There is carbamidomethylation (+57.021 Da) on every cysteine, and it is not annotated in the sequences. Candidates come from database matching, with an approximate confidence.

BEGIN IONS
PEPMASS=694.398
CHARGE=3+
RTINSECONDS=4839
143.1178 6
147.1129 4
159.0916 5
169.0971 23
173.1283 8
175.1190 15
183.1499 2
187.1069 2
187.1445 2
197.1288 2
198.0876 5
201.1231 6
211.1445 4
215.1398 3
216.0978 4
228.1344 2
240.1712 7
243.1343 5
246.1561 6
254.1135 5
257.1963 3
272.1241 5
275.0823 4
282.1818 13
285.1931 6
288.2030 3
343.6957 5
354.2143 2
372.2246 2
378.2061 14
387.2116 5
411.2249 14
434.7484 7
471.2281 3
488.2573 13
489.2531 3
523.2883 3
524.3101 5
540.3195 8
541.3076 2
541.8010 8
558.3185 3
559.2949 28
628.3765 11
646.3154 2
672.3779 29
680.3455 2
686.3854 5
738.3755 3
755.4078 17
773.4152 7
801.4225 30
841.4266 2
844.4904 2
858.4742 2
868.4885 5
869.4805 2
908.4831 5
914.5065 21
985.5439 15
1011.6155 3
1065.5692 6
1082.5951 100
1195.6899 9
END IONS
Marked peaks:
- 1082.5951: y10+
- 801.4225: y7+
- 672.3779: y6+
- 559.2949: y5+
- 169.0971: PA internal
- 914.5065: y8+
- 755.4078: b7-H2O+
- 985.5439: y9+
- 175.1190: y1+
- 378.2061: b7-H2O++
- 411.2249: PALE internal
- 488.2573: y4+
- 282.1818: LPA internal
- 1195.6899: y11+
- 541.8010: y10++
- 173.1283: IS-CO internal
- 540.3195: b5-H2O+
- 434.7484: b8-H2O++
- 773.4152: b7+
- 246.1561: y2+
- 285.1931: b2+
- 201.1231: IS internal
- 1065.5692: y10-NH3+
- 198.0876: QS-H2O internal
- 243.1343: LE internal
- 343.6957: b6++
- 524.3101: PALEL internal
- 387.2116: b7++
- 868.4885: b8-H2O+
- 686.3854: b6+
- 211.1445: LP internal
- 216.0978: QS internal
- 471.2281: y4-NH3+
- 215.1398: LE-CO internal
- 257.1963: a2+
- 183.1499: LP-CO internal
- 228.1344: VQ internal
- 372.2246: b3+
- 187.1069: SV internal
- 354.2143: b3-H2O+
- 869.4805: b8-NH3+
Ranked matches:
* K(+43.01)ISSVQSILPALELANQAR, probability 0.60
* (+43.01)-KISSVQSILPALELANQAR, probability 0.25
Too few site-determining ions to place the modification firmly.
Organism: Dreissena polymorpha

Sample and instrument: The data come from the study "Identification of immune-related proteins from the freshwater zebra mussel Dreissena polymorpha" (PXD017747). Organism: Dreissena polymorpha. Proteolysis was carried out with trypsin. Note that the instrument was Q Exactive HF.